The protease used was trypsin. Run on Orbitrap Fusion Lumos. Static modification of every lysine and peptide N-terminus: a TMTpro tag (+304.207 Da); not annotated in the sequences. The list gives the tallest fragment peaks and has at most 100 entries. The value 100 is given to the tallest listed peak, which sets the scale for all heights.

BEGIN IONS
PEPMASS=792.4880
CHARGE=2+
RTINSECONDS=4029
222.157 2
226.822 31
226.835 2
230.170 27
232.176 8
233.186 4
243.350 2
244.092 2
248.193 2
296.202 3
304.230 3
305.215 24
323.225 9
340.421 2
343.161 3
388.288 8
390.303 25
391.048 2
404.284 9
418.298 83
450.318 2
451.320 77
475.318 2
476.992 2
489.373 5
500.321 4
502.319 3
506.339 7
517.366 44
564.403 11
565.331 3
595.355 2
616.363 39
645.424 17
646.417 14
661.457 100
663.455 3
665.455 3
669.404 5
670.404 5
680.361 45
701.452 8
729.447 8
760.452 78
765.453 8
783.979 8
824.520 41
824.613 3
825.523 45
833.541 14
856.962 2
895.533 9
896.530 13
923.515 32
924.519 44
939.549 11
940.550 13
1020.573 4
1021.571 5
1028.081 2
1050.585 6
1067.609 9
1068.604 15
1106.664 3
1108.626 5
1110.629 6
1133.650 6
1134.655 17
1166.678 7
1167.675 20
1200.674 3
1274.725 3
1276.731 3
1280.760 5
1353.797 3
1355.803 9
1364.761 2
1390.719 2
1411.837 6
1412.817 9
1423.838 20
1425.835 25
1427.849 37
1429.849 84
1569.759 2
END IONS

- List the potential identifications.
  - LVQDYPIK (0.99)

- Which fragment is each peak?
  661.457: y3
418.298: b1
760.452: b4
451.320: y1
517.366: b2
824.520: y4
923.515: b5
390.303: a1
305.215: whole tag
645.424: b3
940.550: y5 isotope
939.549: y5
564.403: y2
1067.609: y6
783.979: parent-NH3 2+
1166.678: y7
1133.650: b7
1050.585: y6-NH3
489.373: a2
1021.571: b6 isotope
1020.573: b6
343.161: int. VQD
244.092: int. QD

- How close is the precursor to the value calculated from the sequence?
  Expected m/z 792.4863; deviation +2.2 ppm.

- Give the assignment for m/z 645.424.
  For m/z 645.424, the assignment is b3: the first 3 residues (LVQ), charge 1+.